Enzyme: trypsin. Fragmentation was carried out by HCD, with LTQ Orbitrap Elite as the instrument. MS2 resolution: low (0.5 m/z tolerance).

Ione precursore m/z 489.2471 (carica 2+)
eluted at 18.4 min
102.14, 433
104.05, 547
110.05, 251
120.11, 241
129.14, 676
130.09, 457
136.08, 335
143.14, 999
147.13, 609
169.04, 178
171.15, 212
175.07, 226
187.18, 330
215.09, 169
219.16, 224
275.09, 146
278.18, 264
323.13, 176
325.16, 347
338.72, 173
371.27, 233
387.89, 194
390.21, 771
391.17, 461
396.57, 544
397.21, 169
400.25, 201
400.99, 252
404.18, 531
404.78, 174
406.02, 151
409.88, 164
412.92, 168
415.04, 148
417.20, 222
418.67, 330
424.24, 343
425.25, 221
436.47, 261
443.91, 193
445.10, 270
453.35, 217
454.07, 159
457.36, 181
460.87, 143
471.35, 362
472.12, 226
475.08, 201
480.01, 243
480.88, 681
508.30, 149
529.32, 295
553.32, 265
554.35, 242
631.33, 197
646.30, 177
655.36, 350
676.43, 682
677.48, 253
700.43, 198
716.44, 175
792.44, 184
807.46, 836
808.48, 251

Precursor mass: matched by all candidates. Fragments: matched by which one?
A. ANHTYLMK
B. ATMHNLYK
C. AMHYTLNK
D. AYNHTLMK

Option A. How many b and y ions does each candidate match? 11 for A, 3 for B, 4 for C and 5 for D.

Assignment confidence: almost certain, 99%
Ion assignments: y(1) (147.13), y(2) (278.18), y(4) (554.35), y(5) (655.36), y(6) (792.44), b(3) (323.13), b(4) (424.24), b(6) (700.43), y(1)-H2O (129.14), b(2)-NH3 (169.04), imm(M) (104.05), imm(H) (110.05), imm(Y) (136.08)